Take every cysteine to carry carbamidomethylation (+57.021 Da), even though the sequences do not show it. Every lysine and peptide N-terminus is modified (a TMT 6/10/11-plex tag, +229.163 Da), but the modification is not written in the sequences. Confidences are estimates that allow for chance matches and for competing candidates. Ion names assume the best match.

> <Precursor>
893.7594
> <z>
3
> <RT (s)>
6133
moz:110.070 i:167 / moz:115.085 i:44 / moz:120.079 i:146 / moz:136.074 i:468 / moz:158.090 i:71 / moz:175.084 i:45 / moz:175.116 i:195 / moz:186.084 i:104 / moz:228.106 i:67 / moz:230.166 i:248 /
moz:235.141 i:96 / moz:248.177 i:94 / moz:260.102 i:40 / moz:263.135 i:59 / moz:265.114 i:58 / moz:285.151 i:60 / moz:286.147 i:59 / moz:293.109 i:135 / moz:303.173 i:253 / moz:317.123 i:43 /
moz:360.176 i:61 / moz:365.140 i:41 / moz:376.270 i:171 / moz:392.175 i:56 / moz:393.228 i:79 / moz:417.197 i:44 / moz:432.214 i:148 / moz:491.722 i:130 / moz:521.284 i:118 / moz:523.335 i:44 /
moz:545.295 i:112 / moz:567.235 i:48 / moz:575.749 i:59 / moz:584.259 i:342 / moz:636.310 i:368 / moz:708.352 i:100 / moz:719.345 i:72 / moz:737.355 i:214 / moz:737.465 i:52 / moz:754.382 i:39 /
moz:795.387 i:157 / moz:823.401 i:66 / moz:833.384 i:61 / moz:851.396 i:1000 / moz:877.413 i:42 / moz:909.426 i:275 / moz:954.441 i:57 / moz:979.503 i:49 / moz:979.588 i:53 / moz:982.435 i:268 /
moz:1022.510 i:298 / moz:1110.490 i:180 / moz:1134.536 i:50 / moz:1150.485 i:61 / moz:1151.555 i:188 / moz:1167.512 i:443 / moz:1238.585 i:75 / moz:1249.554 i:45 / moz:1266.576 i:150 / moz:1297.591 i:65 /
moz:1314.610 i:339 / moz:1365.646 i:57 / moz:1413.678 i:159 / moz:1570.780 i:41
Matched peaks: 175.116 is y1 +R; 303.173 is y2 +Q; 432.214 is y3 +E; 545.295 is y4 +I; 708.352 is y5 +Y; 795.387 is y6 +S; 909.426 is y7 +N; 1022.510 is y8 +L; 1151.555 is y9 +E; 1314.610 is y10 +Y; 1413.678 is y11 +V; 393.228 is b1 +Y; 521.284 is b2 +Q; 636.310 is b3 +D; 737.355 is b4 +T; 851.396 is b5 +N; 982.435 is b6 +M; 1110.490 is b7 +Q; 1167.512 is b8 +G; 1266.576 is b9 +V; 1365.646 is b10 +V; 158.090 is y1-NH3; 286.147 is y2-NH3; 1297.591 is y10-NH3; 719.345 is b4-H2O; 833.384 is b5-H2O; 1150.485 is b8-NH3; 1249.554 is b9-NH3; 823.401 is a5; 954.441 is a6; 1238.585 is a9; 186.084 is int QG; 235.141 is int VY-CO; 260.102 is int MQ; 263.135 is int VY; 265.114 is int YE-CO; 285.151 is int QGV; 293.109 is int YE; 317.123 is int MQG; 365.140 is int NSY; 392.175 is int VYE; 136.074 is Imm-Y; 230.166 is intact tag
ID: YQDTNMQGVVYELNSYIEQR, probability 99%
PTMs: only the fixed ones
Formula: C114[13C]4H180N29[15N]O39S
Calculated monoisotopic mass: 2678.2849 Da
Precursor mass error: -10.6 ppm
Intensity explained: 80%
Backbone bonds with an ion: 19 of 19
Precursor neutral mass: 2678.256 Da
Residues the ladder does not order: none

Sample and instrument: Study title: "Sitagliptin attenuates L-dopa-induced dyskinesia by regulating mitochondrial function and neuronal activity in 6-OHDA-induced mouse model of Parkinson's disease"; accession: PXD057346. Source species: Mus musculus. The sample: run type: fraction series; material: striatum; mixed conditions: vehicle + L-dopa and sitagliptin + L-dopa; fraction: fraction 11. Digestion was done with trypsin. Mass spectrometer Orbitrap Exploris 240, fragmentation HCD.